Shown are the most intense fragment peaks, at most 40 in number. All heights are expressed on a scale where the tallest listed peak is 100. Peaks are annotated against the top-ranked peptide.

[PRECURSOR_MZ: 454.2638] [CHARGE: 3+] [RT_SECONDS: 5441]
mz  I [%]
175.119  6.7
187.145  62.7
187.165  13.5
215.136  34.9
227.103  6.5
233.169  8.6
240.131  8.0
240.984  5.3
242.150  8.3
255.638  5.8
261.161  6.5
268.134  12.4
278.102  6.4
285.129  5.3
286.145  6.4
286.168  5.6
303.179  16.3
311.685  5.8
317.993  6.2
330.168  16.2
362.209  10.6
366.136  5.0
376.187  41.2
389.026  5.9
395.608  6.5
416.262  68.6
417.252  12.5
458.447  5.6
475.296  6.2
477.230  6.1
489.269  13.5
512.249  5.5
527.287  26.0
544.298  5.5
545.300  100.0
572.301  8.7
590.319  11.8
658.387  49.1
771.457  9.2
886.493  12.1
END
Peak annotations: y_1 +R = 175.119, y_2 +Q = 303.179, y_3 +L = 416.262, y_4 +E = 545.300, y_5 +I = 658.387, y_7 +DL = 886.493, b_2 +TI = 215.136, b_3 +F = 362.209, b_4 +L = 475.296, b_5 +D = 590.319, y_2-NH3 = 286.145, y_4-H2O = 527.287, b_5-H2O = 572.301, a_2 = 187.145, LQ internal = 242.150, IF internal = 261.161, FLD internal = 376.187, IFLD internal = 489.269
Possible identities:
1. TIFLDLIELQR (0.99)
Modified residues: none; Formula: C63H105N15O18; Explained intensity: 75%; Cleavages seen: 9 of 10; Precursor neutral mass: 1359.770 Da; Residues the ladder does not order: T1-I2

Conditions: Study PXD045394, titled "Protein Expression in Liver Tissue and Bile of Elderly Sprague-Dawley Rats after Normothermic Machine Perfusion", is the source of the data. The sample was obtained from Rattus norvegicus. The sample: strain: Sprague-Dawley; material: liver tissue. enzyme=trypsin. Measurements were performed with impact II as the instrument.